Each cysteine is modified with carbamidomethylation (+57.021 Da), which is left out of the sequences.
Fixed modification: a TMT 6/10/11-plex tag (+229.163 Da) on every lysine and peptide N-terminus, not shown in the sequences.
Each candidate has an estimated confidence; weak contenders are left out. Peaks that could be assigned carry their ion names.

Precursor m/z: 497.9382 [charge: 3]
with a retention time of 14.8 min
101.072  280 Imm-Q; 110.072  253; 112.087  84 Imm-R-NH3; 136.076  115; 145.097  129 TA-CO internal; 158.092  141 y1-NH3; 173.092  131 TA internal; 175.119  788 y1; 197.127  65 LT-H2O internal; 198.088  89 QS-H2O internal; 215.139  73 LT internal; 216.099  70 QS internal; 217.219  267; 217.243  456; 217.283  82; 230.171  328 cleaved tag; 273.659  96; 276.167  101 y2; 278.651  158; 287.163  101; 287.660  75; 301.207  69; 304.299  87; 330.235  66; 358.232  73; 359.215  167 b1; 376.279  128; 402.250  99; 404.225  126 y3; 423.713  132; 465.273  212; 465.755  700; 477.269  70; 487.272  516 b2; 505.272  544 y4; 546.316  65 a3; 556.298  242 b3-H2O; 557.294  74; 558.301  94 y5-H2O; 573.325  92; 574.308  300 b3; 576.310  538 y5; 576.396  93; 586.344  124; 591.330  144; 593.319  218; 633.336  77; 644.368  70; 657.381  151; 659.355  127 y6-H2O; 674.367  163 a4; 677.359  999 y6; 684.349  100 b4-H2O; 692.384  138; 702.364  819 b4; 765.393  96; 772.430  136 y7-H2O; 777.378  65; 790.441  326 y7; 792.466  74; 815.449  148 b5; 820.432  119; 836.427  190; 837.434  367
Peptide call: EQSQLTATQTR, very high
PTMs: only the fixed ones; Elemental formula: C58[13C]4H107N18[15N]O23; Mass error: +2.4 ppm; Matched intensity: 59%; Bond coverage: 10 of 10; Species: Rattus norvegicus; Precursor neutral mass: 1490.793 Da

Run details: Species: Rattus norvegicus. The sample: material: adenohypophysis; multiplexed conditions: negative control and GnRH (gonadorelin) treated. Cleaved with trypsin. Fragmentation by HCD; spectra measured on Q Exactive HF.